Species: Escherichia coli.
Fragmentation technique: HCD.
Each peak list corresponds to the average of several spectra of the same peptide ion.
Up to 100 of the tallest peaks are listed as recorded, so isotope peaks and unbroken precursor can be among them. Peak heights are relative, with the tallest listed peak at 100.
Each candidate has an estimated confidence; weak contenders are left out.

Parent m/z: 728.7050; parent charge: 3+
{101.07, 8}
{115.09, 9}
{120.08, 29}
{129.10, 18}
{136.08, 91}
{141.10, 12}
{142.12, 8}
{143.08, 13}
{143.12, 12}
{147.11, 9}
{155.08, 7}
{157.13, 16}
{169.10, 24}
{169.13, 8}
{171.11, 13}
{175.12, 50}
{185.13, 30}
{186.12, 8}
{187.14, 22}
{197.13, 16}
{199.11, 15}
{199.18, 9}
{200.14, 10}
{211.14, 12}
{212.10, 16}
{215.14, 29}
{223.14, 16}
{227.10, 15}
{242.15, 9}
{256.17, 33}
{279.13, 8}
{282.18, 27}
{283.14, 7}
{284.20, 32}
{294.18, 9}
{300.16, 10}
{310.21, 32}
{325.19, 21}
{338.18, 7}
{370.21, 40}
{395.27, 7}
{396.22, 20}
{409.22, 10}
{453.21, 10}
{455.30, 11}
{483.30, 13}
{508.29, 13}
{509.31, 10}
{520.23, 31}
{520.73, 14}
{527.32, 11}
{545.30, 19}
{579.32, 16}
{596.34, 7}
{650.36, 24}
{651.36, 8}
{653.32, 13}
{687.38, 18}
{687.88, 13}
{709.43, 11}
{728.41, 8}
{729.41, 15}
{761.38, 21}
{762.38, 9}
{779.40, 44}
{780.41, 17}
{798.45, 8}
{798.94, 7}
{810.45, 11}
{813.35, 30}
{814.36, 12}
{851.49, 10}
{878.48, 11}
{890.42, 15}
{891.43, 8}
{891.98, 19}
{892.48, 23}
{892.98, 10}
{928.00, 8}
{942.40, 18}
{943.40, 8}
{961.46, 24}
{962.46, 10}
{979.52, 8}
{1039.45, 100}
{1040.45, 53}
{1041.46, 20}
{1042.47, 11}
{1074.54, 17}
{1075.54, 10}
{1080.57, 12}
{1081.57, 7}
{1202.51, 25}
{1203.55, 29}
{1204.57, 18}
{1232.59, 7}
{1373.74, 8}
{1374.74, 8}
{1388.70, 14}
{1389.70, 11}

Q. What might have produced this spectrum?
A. AALISALQTLYPEC(cam)SIYDR - high

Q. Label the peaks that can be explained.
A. 101.07 [imm. Q], 115.09 [a2], 136.08 [imm. Y], 143.08 [b2], 175.12 [y1], 256.17 [b3], 453.21 [y3], 509.31 [b6-18], 520.23 [y8^2+], 520.73 [y8^2+ isotope], 527.32 [b6], 653.32 [y5], 813.35 [y6], 814.36 [y6 isotope], 851.49 [b9-18], 942.40 [y7], 943.40 [y7 isotope], 1039.45 [y8], 1040.45 [y8 isotope], 1041.46 [y8 2nd isotope], 1042.47 [y8 3rd isotope], 1202.51 [y9]

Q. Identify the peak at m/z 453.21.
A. The ion observed at m/z 453.21 is y3. It represents the last 3 residues (YDR), charge 1+.